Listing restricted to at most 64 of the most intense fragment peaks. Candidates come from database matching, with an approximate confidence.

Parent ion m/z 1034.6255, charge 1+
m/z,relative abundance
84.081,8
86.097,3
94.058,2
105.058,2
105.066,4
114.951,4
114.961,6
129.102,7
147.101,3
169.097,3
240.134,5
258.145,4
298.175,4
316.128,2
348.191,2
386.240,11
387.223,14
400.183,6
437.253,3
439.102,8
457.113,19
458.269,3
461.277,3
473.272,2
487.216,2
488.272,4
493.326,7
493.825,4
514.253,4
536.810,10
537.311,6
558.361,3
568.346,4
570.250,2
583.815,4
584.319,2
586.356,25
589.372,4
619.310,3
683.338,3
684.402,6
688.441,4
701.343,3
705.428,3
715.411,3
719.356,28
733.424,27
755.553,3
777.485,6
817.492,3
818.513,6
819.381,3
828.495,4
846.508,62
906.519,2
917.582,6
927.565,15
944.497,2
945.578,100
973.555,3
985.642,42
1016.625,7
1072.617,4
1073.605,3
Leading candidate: KEKSIFLVA
Reliability: confident, 99%
Next best: none close
Mods: none | Monoisotopic mass: 1033.6172 Da | Cleavages seen: 7 of 8 | Species: Homo sapiens | Order not shown by the fragments: K1-E2
Annotation:
945.578 b8
846.508 b7
733.424 b6
586.356 b5
927.565 b8-H2O
386.240 b3
84.081 immonium K-NH3
917.582 a8
818.513 a7
777.485 y7
568.346 b5-H2O
828.495 b7-H2O
258.145 b2
461.277 internal-SIFL
715.411 b6-H2O
86.097 immonium L/I
558.361 a5
705.428 a6
473.272 b4
348.191 internal-SIF

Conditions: This one is from Homo sapiens. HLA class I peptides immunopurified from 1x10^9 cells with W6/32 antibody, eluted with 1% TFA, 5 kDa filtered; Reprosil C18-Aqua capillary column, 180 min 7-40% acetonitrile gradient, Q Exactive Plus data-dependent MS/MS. Sample conditions: strain: HMy2.C1R transfected with HLA-B*40:02; material: B lymphoblastoid cells; extract: HLA class I-bound peptides (W6/32 immunoaffinity, acid elution). The experiment did not involve protease digestion of the sample. For these spectra the fragmentation method was HCD.